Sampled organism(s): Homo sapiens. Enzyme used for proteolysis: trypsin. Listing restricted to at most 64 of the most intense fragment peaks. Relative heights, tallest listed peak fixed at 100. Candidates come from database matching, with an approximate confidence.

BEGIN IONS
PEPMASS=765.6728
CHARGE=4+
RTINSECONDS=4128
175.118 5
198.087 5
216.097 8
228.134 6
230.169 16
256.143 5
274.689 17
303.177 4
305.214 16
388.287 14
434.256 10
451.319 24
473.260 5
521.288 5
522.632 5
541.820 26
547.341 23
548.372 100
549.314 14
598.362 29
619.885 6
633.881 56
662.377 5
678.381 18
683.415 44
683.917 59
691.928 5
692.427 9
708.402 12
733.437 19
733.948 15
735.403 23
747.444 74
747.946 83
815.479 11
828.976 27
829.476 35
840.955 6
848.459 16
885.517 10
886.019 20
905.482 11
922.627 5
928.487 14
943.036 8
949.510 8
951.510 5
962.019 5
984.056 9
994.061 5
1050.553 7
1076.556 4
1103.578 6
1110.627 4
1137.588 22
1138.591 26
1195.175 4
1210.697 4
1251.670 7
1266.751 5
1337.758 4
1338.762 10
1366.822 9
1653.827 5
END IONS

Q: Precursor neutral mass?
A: 3058.662 Da = 4 × (m/z − 1.00728).

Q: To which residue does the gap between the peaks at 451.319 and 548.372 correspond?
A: It works out to 97.053, which fits proline (P) (residue mass 97.053).

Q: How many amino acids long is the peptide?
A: A total of 18 residues.

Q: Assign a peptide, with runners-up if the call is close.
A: [TMTpro]-TDK[TMTpro]ELAVQYLNTFYGC[Carbamidomethyl]PK[TMTpro] 99%

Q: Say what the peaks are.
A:
ion	m/z
internal-NT-H2O	198.087
internal-NT	216.097
internal-VQ	228.134
y2++	274.689
tag ion	305.214
y1	451.319
b2	521.288
b4++	541.820
y2	548.372
b5++	598.362
b6++	633.881
b7++	683.415
b7++ isotope	683.917
y3	708.402
b8++	747.444
b8++ isotope	747.946
b9++	828.976
b9++ isotope	829.476
b10++	885.517
b10++ isotope	886.019
y5	928.487
b12-H2O++	984.056
b6	1266.751
Likely co-fragmented peptide: [TMTpro]-ELMGPWNK[TMTpro]DEISTTDAIFVQR, charge 4, m/z 765.41; its peaks: y1 175.118, y2 303.177, b2 547.341, y4 549.314, b3 678.381, y6 733.437, b4 735.403, y7 848.459, y8 949.510, y9 1050.553, y10 1137.588